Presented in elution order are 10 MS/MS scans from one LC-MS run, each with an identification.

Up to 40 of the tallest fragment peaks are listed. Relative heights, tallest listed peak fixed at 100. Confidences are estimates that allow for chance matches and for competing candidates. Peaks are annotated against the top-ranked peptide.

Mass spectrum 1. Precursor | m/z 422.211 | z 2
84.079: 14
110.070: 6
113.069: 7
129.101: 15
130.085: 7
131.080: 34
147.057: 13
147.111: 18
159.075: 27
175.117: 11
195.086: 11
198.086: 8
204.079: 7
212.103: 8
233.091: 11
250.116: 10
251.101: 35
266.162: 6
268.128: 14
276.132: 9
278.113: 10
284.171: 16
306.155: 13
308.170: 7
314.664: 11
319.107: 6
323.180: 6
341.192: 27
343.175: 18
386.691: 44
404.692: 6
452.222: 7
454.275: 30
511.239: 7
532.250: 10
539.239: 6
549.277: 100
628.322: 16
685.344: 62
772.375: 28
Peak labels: y1 147.111; y2 284.171; y3 341.192; y4 454.275; y5 628.322; y5^2 314.664; y6 685.344; y6^2 343.175; y7 772.375; y7^2 386.691; b2 159.075; y1-18 129.101; y1-17 130.085; y2-18 266.162; y3-18 323.180; y5-17^2 306.155; b3-18 198.086; a2 131.080; GH internal 195.086; LGH internal 308.170; SGC[+71.0371] internal 319.107; imm(K-17) 84.079; imm(H) 110.070
Match: ASGC[+71.0371]LGHK 0.90

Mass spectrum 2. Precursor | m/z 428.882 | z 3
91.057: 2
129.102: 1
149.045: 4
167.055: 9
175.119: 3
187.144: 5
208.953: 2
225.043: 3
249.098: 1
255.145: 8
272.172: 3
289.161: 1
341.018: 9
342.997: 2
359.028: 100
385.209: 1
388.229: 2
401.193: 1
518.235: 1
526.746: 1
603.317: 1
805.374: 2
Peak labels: y1 175.119; y2 289.161; y3 388.229; y5 603.317; y7 805.374; y9-18^2 526.746; a2 187.144
Match: TIQHSDSQVNR 0.90
Calculated monoisotopic mass: 1283.6218 Da

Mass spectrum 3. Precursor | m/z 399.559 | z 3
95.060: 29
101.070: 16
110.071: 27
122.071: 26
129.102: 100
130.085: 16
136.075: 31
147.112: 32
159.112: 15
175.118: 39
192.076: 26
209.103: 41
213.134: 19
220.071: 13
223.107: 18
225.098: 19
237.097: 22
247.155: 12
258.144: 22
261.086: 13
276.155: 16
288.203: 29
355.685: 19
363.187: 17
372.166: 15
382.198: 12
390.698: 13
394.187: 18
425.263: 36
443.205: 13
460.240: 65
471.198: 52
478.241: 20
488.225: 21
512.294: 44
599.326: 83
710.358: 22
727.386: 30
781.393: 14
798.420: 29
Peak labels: y1 147.112; y2 276.155; y3 363.187; y4 460.240; b2 209.103; y1-18 129.102; y1-17 130.085; y2-18 258.144; b5-18 478.241; imm(H) 110.071
Match: AHSVTIKPSEK 0.99
Calculated monoisotopic mass: 1195.6561 Da

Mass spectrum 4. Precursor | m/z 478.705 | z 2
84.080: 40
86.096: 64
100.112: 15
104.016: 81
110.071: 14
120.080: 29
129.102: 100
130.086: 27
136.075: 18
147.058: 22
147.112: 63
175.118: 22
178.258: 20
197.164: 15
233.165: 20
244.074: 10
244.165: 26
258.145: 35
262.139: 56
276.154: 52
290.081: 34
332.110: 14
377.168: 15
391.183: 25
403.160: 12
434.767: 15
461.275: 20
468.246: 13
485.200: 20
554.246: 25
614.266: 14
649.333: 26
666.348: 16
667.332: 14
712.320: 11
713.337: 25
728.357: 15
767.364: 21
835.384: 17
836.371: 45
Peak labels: y1 147.112; y2 276.154; y3 391.183; y5 667.332; b2 290.081; y1-18 129.102; y1-17 130.086; y2-18 258.145; a1 147.058; imm(K-17) 84.080; imm(L/I) 86.096; imm(Y) 136.075
Match: C[+71.0371]DYLDEK 0.90

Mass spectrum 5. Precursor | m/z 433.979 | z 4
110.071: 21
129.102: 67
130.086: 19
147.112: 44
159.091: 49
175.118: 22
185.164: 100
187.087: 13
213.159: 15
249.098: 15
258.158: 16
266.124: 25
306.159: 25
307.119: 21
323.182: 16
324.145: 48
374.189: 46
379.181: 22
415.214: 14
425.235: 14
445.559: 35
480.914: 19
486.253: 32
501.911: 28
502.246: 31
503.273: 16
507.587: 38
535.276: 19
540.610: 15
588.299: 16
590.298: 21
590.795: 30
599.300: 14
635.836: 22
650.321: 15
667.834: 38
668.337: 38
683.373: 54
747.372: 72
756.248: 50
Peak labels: y1 147.112; y5 650.321; y6 747.372; y6^2 374.189; y9^2 535.276; y10^2 599.300; y11^2 667.834; y11^3 445.559; y12^3 507.587; y13^3 540.610; b2 213.159; y1-18 129.102; y1-17 130.086; y6-64 683.373; y10-18^2 590.298; y10-17^2 590.795; y11-64^2 635.836; a2 185.164; HQ internal 266.124; HGK internal 323.182; WH internal 324.145; imm(H) 110.071; imm(W) 159.091; y11^2 isotope 668.337
Match: LVWHQHGKPQDM(ox)LK 0.99
Calculated monoisotopic mass: 1731.8879 Da

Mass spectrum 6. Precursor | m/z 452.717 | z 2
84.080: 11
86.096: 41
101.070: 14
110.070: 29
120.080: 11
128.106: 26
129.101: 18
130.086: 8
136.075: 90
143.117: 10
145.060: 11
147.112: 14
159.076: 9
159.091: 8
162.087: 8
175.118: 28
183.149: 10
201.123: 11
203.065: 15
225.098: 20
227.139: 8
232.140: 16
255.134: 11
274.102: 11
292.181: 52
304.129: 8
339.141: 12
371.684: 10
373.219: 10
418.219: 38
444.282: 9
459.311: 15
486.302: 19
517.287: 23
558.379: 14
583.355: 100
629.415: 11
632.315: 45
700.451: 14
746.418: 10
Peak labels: y1 175.118; y2 232.140; y3 418.219; y4 517.287; y5 632.315; b2 145.060; y6-18^2 371.684; imm(Q) 101.070; imm(W) 159.091
Match: SGQDVWGR 0.99
Calculated monoisotopic mass: 903.4199 Da

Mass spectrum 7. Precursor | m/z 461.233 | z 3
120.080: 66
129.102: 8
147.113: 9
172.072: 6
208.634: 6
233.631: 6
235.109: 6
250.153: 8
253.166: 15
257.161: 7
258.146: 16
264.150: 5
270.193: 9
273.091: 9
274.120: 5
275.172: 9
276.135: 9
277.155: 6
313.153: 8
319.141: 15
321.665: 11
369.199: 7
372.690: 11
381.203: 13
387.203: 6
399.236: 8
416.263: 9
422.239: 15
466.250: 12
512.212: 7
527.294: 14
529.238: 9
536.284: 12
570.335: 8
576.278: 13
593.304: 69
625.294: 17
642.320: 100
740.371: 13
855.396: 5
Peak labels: y1 147.113; y2 275.172; y3 422.239; y4 536.284; y5 593.304; y6 740.371; y7 855.396; b2 270.193; b3 399.236; b4 527.294; b4^2 264.150; b5 642.320; b5^2 321.665; y1-18 129.102; y2-18 257.161; y2-17 258.146; y5-17 576.278; b2-17 253.166; b5-17 625.294; b5-17^2 313.153; GN internal 172.072; FQ internal 276.135; FGN internal 319.141; REQD internal 529.238; imm(F) 120.080
Match: IREQDFGNFQK 0.99
Calculated monoisotopic mass: 1380.6786 Da

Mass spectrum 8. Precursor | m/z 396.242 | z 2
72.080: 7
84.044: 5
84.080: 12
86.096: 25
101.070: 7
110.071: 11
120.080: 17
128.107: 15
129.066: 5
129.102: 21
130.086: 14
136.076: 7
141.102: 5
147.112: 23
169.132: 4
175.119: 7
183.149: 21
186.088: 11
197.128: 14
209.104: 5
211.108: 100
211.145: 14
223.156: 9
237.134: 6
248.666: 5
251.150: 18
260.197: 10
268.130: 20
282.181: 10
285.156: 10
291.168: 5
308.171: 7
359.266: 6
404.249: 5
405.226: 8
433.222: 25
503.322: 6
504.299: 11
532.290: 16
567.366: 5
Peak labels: y1 147.112; y2 260.197; y3 359.266; y4^2 248.666; y5 567.366; b4 433.222; b5 532.290; y1-18 129.102; y1-17 130.086; a1 84.044; a2 197.128; a4 405.226; AHV internal 308.171; imm(V) 72.080; imm(K-17) 84.080; imm(L/I) 86.096; imm(Q) 101.070; imm(H) 110.071
Match: (pyro)-QIAHVLK 0.99
Calculated monoisotopic mass: 790.4701 Da

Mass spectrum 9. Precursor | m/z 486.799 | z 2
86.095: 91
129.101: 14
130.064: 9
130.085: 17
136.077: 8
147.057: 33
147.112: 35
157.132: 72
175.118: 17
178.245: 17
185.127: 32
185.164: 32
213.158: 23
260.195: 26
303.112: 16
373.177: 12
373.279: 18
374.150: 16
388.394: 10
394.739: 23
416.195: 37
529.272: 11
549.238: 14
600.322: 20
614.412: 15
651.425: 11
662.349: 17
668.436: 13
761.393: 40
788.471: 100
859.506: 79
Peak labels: y1 147.112; y2 260.195; y3 373.279; y5 614.412; y6 788.471; y6^2 394.739; y7 859.506; b2 185.127; b5 600.322; y1-18 129.101; y1-17 130.085; a2 157.132; C[+71.0371]Q internal 303.112; AC[+71.0371]Q internal 374.150; C[+71.0371]QL internal 416.195; imm(L/I) 86.095
Match: LAC[+71.0371]QLILK 0.90

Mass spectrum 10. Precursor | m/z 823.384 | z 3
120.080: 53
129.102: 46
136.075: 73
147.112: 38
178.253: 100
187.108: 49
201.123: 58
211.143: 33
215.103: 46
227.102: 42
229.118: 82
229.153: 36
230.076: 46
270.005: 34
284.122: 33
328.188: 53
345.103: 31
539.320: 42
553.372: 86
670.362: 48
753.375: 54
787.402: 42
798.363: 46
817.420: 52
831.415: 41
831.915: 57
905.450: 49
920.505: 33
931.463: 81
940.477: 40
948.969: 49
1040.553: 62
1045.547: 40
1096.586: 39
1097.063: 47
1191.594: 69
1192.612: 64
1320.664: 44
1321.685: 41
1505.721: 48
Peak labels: y1 147.112; y6 670.362; y7 817.420; y8 931.463; y11 1320.664; y13 1505.721; y13^2 753.375; y15^2 831.415; b2 215.103; y1-18 129.102; a2 187.108; DND internal 345.103; imm(F) 120.080; y15^2 isotope 831.915
Match: VDNDESFGVNAEFLNFHEAVSK 0.90
Calculated monoisotopic mass: 2467.1292 Da

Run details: Experimental condition: organism: Saccharomyces cerevisiae. Digestion was done with trypsin. Fragmented by HCD.